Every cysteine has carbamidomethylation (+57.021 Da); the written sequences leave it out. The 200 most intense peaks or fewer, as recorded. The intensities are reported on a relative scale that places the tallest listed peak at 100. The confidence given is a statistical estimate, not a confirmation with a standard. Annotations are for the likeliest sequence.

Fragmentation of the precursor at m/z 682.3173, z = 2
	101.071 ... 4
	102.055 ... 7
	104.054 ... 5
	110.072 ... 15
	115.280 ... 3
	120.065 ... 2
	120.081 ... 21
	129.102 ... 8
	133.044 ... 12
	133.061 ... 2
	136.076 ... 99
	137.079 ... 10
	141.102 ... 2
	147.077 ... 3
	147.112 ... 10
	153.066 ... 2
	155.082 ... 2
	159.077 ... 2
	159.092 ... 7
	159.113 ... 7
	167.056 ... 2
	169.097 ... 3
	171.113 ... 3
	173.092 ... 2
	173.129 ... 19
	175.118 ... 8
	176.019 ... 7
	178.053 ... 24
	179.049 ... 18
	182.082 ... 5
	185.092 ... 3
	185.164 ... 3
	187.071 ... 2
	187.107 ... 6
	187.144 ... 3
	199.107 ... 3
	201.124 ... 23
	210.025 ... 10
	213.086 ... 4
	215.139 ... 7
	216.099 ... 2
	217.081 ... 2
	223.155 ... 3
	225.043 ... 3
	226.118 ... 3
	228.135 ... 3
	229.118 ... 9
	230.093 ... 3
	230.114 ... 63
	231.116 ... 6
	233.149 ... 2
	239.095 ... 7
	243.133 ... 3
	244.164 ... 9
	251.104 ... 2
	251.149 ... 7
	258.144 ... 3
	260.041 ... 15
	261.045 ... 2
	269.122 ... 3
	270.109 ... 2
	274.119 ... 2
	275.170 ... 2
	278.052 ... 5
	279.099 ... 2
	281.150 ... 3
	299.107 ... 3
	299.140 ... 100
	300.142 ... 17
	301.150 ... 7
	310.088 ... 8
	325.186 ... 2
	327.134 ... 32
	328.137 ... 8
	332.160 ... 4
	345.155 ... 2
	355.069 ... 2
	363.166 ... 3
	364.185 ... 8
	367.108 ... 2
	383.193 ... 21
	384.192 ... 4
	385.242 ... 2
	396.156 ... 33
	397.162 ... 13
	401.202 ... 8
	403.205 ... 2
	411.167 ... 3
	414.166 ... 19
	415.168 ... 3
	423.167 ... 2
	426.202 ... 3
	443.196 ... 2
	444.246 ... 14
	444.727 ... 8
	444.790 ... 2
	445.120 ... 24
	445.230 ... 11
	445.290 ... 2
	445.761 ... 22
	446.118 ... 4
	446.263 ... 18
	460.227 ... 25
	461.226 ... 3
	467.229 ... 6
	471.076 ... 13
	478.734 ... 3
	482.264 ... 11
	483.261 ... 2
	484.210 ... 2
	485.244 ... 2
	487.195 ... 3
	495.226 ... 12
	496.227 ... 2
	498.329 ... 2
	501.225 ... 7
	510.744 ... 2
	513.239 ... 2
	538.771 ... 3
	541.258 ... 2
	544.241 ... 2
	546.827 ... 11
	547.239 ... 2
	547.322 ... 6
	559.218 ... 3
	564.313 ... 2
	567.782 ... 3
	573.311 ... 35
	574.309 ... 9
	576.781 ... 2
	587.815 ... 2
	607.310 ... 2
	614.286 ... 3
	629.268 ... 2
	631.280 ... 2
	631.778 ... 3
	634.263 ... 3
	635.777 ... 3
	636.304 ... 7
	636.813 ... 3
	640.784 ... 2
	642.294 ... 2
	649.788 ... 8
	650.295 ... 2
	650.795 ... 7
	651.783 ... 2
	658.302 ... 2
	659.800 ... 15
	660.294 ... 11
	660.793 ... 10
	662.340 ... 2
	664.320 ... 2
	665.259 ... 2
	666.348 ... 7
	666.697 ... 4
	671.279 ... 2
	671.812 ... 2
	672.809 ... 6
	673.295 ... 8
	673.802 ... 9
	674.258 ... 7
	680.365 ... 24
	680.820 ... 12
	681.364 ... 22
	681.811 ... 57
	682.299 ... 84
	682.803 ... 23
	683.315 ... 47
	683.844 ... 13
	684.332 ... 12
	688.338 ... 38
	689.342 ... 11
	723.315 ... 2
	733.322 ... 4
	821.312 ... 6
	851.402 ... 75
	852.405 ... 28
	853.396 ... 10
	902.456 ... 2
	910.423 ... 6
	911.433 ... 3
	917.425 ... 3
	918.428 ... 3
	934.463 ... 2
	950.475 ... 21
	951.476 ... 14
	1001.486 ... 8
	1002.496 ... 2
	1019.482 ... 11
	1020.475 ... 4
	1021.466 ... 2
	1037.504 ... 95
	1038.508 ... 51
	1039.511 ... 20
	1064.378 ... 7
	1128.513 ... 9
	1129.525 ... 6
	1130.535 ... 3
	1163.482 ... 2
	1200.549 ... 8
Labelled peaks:
136.08  immonium Y
137.08  immonium Y 13C
159.11  SV-28 internal
169.10  SV-18 internal
171.11  LG internal
175.12  y1
187.11  SV internal
201.12  DL-28 internal
229.12  DL internal
251.10  YS internal
279.10  YD internal
299.14  a2
300.14  a2 13C
327.13  b2
328.14  b2 13C
396.16  b3-18
397.16  b3-18 13C
403.21  y3
414.17  b3
415.17  b3 13C
426.20  y7^2
443.20  y4-17
460.23  y4
461.23  y4 13C
467.23  y8-17^2
485.24  a4
495.23  b4-18
496.23  b4-18 13C
510.74  y9-17^2
513.24  b4
573.31  y5
574.31  y5 13C
673.80  p-17^2
688.34  y6
689.34  y6 13C
851.40  y7
852.41  y7 13C
950.48  y8
951.48  y8 13C
1037.50  y9
1038.51  y9 13C
1039.51  y9 13C2
Candidate: YYSVYDLGNNR - very high, 99%
Theoretical neutral mass: 1362.6204 Da; Bonds covered: 8 of 10; Source protein: Gastricsin (PGC, P20142); Order taken from the database: none

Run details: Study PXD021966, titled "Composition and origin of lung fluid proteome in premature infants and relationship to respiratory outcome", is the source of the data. The sample was obtained from Homo sapiens. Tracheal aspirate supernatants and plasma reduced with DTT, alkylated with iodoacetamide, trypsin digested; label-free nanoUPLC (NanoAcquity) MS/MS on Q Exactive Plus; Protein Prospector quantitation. Sample details: material: tracheal aspirate; clinical group: intubated premature infant with lung injury. Enzyme: trypsin. Note that fragmentation was by HCD.